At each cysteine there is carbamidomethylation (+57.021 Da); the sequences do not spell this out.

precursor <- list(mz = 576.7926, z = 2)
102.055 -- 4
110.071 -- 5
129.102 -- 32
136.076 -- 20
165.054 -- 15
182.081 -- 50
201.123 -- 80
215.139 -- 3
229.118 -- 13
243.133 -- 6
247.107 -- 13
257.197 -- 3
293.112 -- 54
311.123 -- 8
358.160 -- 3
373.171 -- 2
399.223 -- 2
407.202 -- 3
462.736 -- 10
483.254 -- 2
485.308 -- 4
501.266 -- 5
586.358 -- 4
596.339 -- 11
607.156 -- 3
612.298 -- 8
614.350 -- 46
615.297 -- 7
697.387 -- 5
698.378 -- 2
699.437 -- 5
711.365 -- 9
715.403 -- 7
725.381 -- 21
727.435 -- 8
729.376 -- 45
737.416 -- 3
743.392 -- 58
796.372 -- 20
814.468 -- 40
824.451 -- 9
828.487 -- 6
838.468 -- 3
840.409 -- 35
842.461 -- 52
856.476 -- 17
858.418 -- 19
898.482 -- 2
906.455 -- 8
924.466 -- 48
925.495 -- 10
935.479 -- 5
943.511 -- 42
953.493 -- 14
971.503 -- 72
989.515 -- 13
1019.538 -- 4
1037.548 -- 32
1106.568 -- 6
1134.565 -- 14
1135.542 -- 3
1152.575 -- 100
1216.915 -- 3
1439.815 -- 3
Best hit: DIKKEDIEY
Confidence in the match: 0.99
Modified residues: none; Elemental formula: C51H81N11O19; Calculated monoisotopic mass: 1151.5710 Da; Explained intensity: 71%; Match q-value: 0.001; Precursor neutral mass: 1151.571 Da; Residues the ladder does not order: none
Ion assignments:
102.055 -- 4 = imm. E
110.071 -- 5 = unassigned
129.102 -- 32 = unassigned
136.076 -- 20 = imm. Y
165.054 -- 15 = unassigned
182.081 -- 50 = y1
201.123 -- 80 = a2
215.139 -- 3 = internal IE-CO
229.118 -- 13 = b2
243.133 -- 6 = internal IE
247.107 -- 13 = unassigned
257.197 -- 3 = internal KK
293.112 -- 54 = y2-H2O
311.123 -- 8 = y2
358.160 -- 3 = internal EDI
373.171 -- 2 = internal KED
399.223 -- 2 = unassigned
407.202 -- 3 = unassigned
462.736 -- 10 = y7++
483.254 -- 2 = unassigned
485.308 -- 4 = b4
501.266 -- 5 = internal KKED
586.358 -- 4 = a5
596.339 -- 11 = b5-H2O
607.156 -- 3 = unassigned
612.298 -- 8 = unassigned
614.350 -- 46 = b5
615.297 -- 7 = unassigned
697.387 -- 5 = unassigned
698.378 -- 2 = unassigned
699.437 -- 5 = unassigned
711.365 -- 9 = b6-H2O
715.403 -- 7 = unassigned
725.381 -- 21 = unassigned
727.435 -- 8 = unassigned
729.376 -- 45 = b6
737.416 -- 3 = unassigned
743.392 -- 58 = unassigned
796.372 -- 20 = y6
814.468 -- 40 = a7
824.451 -- 9 = b7-H2O
828.487 -- 6 = unassigned
838.468 -- 3 = unassigned
840.409 -- 35 = unassigned
842.461 -- 52 = b7
856.476 -- 17 = unassigned
858.418 -- 19 = unassigned
898.482 -- 2 = unassigned
906.455 -- 8 = y7-H2O
924.466 -- 48 = y7
925.495 -- 10 = unassigned
935.479 -- 5 = unassigned
943.511 -- 42 = a8
953.493 -- 14 = b8-H2O
971.503 -- 72 = b8
989.515 -- 13 = unassigned
1019.538 -- 4 = y8-H2O
1037.548 -- 32 = y8
1106.568 -- 6 = unassigned
1134.565 -- 14 = unassigned
1135.542 -- 3 = unassigned
1152.575 -- 100 = precursor
1216.915 -- 3 = unassigned
1439.815 -- 3 = unassigned

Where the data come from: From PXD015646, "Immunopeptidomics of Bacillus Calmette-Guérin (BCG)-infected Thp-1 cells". Proteolytic digestion was not part of the sample preparation. Instrument of acquisition: Orbitrap Fusion Lumos.